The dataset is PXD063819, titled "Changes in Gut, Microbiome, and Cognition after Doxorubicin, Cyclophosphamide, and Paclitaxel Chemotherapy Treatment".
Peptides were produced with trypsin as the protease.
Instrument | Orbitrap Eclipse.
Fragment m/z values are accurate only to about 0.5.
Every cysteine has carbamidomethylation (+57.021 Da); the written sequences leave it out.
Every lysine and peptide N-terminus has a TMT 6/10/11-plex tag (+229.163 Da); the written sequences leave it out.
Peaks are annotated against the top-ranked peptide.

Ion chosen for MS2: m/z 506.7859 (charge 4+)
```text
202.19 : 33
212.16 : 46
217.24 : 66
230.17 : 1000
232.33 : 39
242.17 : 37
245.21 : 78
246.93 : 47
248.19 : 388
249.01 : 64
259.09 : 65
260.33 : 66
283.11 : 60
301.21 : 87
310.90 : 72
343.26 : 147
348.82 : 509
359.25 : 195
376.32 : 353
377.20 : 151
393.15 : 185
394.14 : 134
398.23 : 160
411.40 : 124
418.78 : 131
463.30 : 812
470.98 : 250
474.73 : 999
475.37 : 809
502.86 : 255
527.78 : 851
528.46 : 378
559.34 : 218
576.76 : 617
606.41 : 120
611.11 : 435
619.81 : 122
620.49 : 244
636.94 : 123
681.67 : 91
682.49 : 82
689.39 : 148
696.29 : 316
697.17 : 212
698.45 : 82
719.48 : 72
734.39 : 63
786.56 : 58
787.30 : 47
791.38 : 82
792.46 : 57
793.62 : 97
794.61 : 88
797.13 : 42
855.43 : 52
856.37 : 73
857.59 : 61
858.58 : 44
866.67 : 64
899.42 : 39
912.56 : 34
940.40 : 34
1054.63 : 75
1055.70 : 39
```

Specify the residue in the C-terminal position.
K, lysine.

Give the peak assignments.
527.78 (b7 2+); 463.30 (y2); 576.76 (b8 2+); 348.82 (b4 2+); 376.32 (y1); 696.29 (b4); 470.98 (b6 2+); 559.34 (b3); 359.25 (b1); 689.39 (y4); 619.81 (b9 2+); 1054.63 (b7); 786.56 (y5); 232.33 (y2 2+); 1055.70 (b7 13C); 940.40 (b6)

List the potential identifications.
EAEHPFNPSPLLSK
Reliability: firm

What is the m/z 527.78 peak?
The signal at m/z 527.78 is annotated b7 2+: the first 7 residues (EAEHPFN), charge 2+.

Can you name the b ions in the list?
b1, b3, b4, b6, b7, b8 and b9.